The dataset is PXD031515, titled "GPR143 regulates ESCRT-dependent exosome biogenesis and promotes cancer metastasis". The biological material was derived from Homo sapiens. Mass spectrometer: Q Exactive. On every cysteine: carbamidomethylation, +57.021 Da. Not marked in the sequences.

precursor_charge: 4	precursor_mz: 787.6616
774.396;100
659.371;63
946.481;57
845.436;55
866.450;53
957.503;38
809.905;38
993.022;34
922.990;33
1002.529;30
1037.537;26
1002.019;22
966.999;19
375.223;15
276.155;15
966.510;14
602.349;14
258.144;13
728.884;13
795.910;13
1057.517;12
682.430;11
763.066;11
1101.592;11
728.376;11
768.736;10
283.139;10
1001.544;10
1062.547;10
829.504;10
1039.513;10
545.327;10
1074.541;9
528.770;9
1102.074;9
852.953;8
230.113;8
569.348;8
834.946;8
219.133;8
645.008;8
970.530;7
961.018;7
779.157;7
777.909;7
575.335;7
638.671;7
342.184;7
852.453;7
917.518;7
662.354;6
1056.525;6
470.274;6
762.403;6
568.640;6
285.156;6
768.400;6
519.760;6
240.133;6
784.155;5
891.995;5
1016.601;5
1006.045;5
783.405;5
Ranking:
#1 KPLMVLFGDVAM(+15.99)HYILSAAQTADGGGLVEK (0.99)
Elemental formula: C141H227N35O42S2; Monoisotopic mass: 3146.6144 Da; Precursor error: +0.9 ppm; Intensity explained: 79%; Bond coverage: 20 of 29; Protein match: Exportin-5 (XPO5, Q9HAV4); Location: 285-314; Taxon: Homo sapiens; Measured neutral mass: 3146.617 Da; Order taken from the database: K1-M4, G8-D9, V10-H13, G26-L27, E29-K30
Fragment matches:
y2 276.16
y3 375.22
y5 545.33
y6 602.35
y7 659.37
y8 774.40
y9 845.44
y10 946.48
y11 1074.54
b4 470.27
b5 569.35
b6 682.43
b7 829.50
b9 1001.54
b13^2 728.38
b14^2 809.91
b15^2 866.45
b16^2 922.99
b17^2 966.51
b18^2 1002.02
b19^2 1037.54
b21^3 768.40
y2-H2O 258.14
y11-H2O 1056.53
y11-NH3 1057.52
y11-H2O^2 528.77
b17-H2O^2 957.50
b18-H2O^2 993.02
p-NH3^4 783.41
int. QT 230.11
int. GGGL 285.16
int. PLM 342.18
b13^2 13C 728.88
b21^3 13C 768.74
b17^2 13C 967.00
b18^2 13C 1002.53